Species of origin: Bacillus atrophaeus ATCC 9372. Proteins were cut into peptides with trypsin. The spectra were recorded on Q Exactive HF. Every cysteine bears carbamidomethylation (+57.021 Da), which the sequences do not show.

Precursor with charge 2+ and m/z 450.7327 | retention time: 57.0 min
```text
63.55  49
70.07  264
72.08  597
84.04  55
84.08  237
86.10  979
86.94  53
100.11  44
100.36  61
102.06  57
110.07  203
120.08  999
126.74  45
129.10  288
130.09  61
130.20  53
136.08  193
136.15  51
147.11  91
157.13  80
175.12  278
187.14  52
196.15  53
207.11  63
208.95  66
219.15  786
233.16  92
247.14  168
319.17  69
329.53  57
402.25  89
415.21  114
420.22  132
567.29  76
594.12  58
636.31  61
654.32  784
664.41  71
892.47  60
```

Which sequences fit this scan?
1. FVSFTGSR | secure, 99%

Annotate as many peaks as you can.
imm. V 72.08, imm. F 120.08, y1 175.12, a2 219.15, b2 247.14, y3 319.17, y4 420.22, y5 567.29, y6-H2O 636.31, y6 654.32

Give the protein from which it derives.
1-pyrroline-5-carboxylate dehydrogenase (rocA, A0ABM5LUC8), residues 253 to 260.

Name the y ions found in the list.
y1, y3, y4, y5 and y6.

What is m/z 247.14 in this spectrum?
The peak at m/z 247.14 is the ion b2, which here means the first 2 residues (FV), charge 1+.

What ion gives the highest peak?
m/z 120.08 corresponds to imm. F, i.e. the immonium ion of phenylalanine.